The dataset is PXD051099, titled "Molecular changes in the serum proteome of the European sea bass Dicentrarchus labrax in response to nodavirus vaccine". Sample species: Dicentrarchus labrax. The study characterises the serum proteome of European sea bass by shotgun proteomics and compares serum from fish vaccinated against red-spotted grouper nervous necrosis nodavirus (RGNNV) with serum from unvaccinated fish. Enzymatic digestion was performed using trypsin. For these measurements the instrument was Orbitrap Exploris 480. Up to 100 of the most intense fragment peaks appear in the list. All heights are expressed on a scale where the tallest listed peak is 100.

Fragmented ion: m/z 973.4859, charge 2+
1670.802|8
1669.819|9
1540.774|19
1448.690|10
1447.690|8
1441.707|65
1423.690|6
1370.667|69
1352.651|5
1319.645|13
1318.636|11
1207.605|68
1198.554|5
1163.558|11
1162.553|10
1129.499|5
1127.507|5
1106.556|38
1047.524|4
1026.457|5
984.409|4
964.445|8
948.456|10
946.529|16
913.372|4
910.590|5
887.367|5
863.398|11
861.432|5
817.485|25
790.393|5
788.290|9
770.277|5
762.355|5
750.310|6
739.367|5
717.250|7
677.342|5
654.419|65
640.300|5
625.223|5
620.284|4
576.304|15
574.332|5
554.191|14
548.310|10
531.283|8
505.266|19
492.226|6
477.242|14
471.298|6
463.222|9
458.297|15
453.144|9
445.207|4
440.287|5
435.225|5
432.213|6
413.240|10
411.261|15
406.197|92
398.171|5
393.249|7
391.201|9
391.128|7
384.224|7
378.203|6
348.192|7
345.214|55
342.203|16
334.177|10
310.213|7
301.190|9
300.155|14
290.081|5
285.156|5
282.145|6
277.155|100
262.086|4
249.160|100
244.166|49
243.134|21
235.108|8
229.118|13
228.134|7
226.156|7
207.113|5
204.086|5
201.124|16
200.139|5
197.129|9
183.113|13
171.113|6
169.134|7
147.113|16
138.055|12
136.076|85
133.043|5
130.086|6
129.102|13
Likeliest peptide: YLEVAYTC[Carbamidomethyl]EYPVITPK
Probability: 0.99
Bonds covered: 13 of 15 | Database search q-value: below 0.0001 | Precursor neutral mass: 1944.957 Da | Order not shown by the fragments: Y1-L2, P11-V12
Peak assignments: 129.102 (y1-H2O), 130.086 (y1-NH3), 133.043 (imm C(cam)), 136.076 (imm Y), 147.113 (y1), 169.134 (int PV-CO), 171.113 (int VA), 197.129 (int PV), 201.124 (int EV-CO), 207.113 (int AY-CO), 226.156 (y2-H2O), 229.118 (int EV), 235.108 (int AY), 243.134 (int LE), 244.166 (y2), 249.160 (a2), 262.086 (int TC[Carbamidomethyl]), 277.155 (b2), 282.145 (int EVA-H2O), 290.081 (int C[Carbamidomethyl]E), 300.155 (int EVA), 310.213 (int PVI), 334.177 (int VAY), 342.203 (int LEV), 345.214 (y3), 378.203 (a3), 391.128 (int TC[Carbamidomethyl]E), 406.197 (b3), 411.261 (int PVIT), 413.240 (int LEVA), 435.225 (int VAYT), 440.287 (y4-H2O), 453.144 (int C[Carbamidomethyl]EY), 458.297 (y4), 463.222 (int EVAY), 505.266 (b4), 548.310 (a5), 554.191 (int YTC[Carbamidomethyl]E), 576.304 (b5), 654.419 (y6), 739.367 (b6), 817.485 (y7), 946.529 (y8), 1106.556 (y9), 1207.605 (y10), 1352.651 (y11-H2O), 1370.667 (y11), 1423.690 (y12-H2O), 1441.707 (y12), 1540.774 (y13), 1669.819 (y14)
Likely co-fragmented peptide: VGINIEGVDVSAGIQAGGC[Carbamidomethyl]K, 2+, precursor 972.49. Ions: 384.224 (b4), 492.226 (y5), 620.284 (y6), 790.393 (y8), 861.432 (y9), 948.456 (y10), 1047.524 (y11), 1162.553 (y12), 1318.636 (y14), 1447.690 (y15)